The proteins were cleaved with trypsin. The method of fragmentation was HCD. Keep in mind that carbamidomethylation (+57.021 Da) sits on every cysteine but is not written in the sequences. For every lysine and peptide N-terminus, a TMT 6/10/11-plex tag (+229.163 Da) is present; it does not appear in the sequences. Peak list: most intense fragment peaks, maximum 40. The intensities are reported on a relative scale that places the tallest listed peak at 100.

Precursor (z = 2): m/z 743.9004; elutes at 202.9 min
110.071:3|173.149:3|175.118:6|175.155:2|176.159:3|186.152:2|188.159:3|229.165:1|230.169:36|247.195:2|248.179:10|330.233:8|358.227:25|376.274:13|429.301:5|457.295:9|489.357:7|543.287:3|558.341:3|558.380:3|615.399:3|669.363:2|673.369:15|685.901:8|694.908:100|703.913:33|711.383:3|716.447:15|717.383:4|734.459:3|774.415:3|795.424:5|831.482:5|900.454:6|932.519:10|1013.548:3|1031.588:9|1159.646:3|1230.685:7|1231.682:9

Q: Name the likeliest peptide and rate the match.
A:
#1 QVTDTGS[+79.9663]LK 99%

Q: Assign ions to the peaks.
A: 230.17 tag ion, 330.23 a1, 358.23 b1, 376.27 y1, 429.30 a2, 457.30 b2, 489.36 y2, 558.34 b3, 558.38 y3-H3PO4, 615.40 y4-H3PO4, 673.37 b4, 694.91 prec-H3PO4^2, 716.45 y5-H3PO4, 774.42 b5, 900.45 b7-H3PO4, 932.52 y7-H3PO4, 1013.55 b8-H3PO4, 1031.59 y8-H3PO4

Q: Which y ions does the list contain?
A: y1 and y2.

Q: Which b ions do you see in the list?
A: b1, b2, b3, b4 and b5.

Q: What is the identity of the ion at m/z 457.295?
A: The peak at m/z 457.295 is b2: the first 2 residues (QV), charge 1+.